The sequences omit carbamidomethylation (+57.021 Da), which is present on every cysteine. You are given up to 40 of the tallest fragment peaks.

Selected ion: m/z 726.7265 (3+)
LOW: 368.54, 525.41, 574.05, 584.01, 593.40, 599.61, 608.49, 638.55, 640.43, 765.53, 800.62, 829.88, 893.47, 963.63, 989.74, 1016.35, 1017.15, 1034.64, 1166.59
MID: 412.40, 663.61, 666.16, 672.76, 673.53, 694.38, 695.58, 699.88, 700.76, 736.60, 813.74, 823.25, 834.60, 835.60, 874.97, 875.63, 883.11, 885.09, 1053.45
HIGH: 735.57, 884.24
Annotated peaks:
m/z 412.40: y4
m/z 525.41: y5
m/z 638.55: y6
m/z 735.57: y7
m/z 368.54: y7(2+)
m/z 834.60: y8
m/z 963.63: y9
m/z 1034.64: y10
m/z 608.49: b12(2+)
m/z 672.76: b13(2+)
m/z 884.24: b17(2+)
m/z 599.61: b12-18(2+)
m/z 874.97: b17-18(2+)
m/z 736.60: y7 isotope
m/z 835.60: y8 isotope
Best match: SKQGIEATEEAAEVPLLPPAK, 90%
Modifications: none
Precursor error: -0.1 ppm
Share of listed intensity explained: 53%
Cleavages seen: 7 of 20
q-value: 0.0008
Measured neutral mass: 2177.158 Da
Stretches of unproven order: S1-A11, P18-K21

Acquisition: Sample: Gallus gallus. Enzymatic digestion was performed using trypsin. The peptides were measured on LTQ Orbitrap Velos. Fragment masses are of low resolution, good to about 0.5 m/z.